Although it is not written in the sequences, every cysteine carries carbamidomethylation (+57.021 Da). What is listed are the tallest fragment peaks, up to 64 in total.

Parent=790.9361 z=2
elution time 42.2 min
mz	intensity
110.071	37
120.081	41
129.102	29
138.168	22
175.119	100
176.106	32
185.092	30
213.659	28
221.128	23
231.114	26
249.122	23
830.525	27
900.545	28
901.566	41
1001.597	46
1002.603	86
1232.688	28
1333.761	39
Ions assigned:
- 175.12: y1
- 900.55: y8
- 1001.60: y9
- 249.12: b2
- 231.11: b2-18
- 221.13: a2
- 120.08: F immonium
Likeliest peptide: FTTTETASLNVIKR (0.90)
Modified residues: none
Monoisotopic mass: 1579.8570 Da
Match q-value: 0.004
Protein: Transcriptional regulator NrdR (nrdR, A0ACD4BAF9)

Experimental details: Sample species: Microbacterium sp. The protease used was trypsin. These spectra were measured on Q Exactive HF.